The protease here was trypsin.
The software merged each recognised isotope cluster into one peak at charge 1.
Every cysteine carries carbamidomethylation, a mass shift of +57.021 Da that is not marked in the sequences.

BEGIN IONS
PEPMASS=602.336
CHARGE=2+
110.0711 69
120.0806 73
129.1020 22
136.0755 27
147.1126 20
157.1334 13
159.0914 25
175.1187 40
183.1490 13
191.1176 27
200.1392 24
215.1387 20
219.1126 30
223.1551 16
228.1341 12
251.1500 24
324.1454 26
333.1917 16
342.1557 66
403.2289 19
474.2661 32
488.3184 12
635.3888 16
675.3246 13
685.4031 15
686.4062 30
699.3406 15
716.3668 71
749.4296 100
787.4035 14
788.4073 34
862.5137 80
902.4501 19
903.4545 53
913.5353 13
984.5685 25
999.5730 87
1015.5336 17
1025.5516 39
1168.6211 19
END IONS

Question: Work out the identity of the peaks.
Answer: [(175.1187, "y1 +R"), (488.3184, "y4 +ITV"), (635.3888, "y5 +F"), (749.4296, "y6 +N"), (862.5137, "y7 +I"), (999.5730, "y8 +H"), (342.1557, "b3 +GFH"), (324.1454, "b3-H2O"), (200.1392, "int IN-CO"), (215.1387, "int IT"), (223.1551, "int HI-CO"), (228.1341, "int IN"), (251.1500, "int HI"), (110.0711, "Imm-H"), (120.0806, "Imm-F")]

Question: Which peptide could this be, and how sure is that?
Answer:
- GFHINFITVR | confident

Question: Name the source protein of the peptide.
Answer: UPF0603 protein At1g54780, chloroplastic (LOC104223792, A0A1U7W4S0, Nicotiana sylvestris), residues 139 to 148; it is shared, with other genes numbering 2.

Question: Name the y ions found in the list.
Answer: y1, y4, y5, y6, y7 and y8.